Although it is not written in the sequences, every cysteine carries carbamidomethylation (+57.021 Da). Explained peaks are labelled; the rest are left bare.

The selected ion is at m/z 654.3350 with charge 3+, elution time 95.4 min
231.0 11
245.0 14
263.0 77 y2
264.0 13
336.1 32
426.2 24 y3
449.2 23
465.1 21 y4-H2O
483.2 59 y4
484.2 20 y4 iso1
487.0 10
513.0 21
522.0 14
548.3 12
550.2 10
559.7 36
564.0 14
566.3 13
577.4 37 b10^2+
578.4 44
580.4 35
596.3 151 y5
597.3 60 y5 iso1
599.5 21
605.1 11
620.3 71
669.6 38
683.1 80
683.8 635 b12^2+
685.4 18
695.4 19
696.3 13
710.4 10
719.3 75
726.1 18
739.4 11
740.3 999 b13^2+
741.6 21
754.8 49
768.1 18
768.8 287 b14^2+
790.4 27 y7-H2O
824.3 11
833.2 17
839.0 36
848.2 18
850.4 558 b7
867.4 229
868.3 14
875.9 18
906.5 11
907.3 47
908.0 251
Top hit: YGRRPYGVGFLVIGYDE (99%)
Mods: none
Monoisotopic mass: 1959.9843 Da
Precursor error: -0.6 ppm
Matched intensity: 67%
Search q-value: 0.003
Protein match: Probable proteasome subunit alpha type-6 (SPAC6G10.04c, O14250)
Position in protein: 123-139
Organism: Schizosaccharomyces pombe
Precursor neutral mass: 1959.983 Da
Order taken from the database: Y1-G7, V8-F10, L11-V12, D16-E17

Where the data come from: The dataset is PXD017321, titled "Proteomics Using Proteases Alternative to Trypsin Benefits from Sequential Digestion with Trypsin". Sampled organism(s): Schizosaccharomyces pombe OY26. Conditions of this sample: strain: oy26; material: whole cell lysate; extract: in-gel digest with GluC. Enzymatic digestion was performed using Glu-C. Tandem mass spectra were obtained on LTQ Orbitrap Elite by means of CID fragmentation. MS2 resolution: low (0.5 m/z tolerance).